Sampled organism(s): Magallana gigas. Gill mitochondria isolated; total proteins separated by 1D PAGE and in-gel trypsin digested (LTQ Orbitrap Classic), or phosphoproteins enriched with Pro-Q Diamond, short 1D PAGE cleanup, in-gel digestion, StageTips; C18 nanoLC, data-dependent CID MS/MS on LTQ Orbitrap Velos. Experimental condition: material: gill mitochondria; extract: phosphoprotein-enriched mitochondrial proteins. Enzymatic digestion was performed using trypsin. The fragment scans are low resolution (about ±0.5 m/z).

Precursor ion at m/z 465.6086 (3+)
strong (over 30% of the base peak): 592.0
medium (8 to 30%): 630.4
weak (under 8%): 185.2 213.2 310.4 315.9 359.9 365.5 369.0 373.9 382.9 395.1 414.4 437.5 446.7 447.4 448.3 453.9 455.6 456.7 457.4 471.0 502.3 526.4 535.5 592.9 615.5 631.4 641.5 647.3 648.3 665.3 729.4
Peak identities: 535.5 is y9++, 592.0 is y10++ +I, 641.5 is y11++ +V, 213.2 is b2+ +IV, 665.3 is b6+, 185.2 is a2+
Potential peptides:
1. IVIELPHFASLR [99%]
PTMs: none
Molecular formula: C66H107N17O16
Matched intensity: 64%
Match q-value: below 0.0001